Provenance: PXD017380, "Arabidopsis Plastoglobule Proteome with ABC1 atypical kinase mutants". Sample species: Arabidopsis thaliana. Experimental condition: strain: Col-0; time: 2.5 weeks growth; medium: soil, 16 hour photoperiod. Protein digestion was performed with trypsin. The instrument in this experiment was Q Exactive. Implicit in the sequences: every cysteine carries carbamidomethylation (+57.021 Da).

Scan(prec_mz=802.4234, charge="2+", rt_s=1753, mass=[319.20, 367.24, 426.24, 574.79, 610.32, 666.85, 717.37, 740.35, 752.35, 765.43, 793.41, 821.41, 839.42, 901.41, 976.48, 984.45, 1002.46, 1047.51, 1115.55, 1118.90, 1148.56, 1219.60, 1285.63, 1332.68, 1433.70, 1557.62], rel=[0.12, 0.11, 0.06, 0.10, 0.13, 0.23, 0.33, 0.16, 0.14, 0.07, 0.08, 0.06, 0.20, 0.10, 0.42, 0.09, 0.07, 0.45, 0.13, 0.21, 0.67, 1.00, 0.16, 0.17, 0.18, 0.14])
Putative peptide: GITIATAHVEYETAK (confidence 99%)
Monoisotopic mass: 1602.8253 Da; Error: +4.3 ppm; Matched intensity: 74%; Cleavages seen: 9 of 14; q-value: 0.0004; Observed mass: 1602.832 Da; Order not fixed by the main ion series: G1-I2, E10-E12, T13-K15
What each peak is:
  740.35 y(6)
  839.42 y(7) +V
  976.48 y(8) +H
  1047.51 y(9) +A
  1148.56 y(10) +T
  574.79 y(10)^2
  1219.60 y(11) +A
  1332.68 y(12) +I
  666.85 y(12)^2
  717.37 y(13)^2 +T
  765.43 b(8)
  1285.63 b(12)
  821.41 y(7)-H2O
  793.41 prec-H2O^2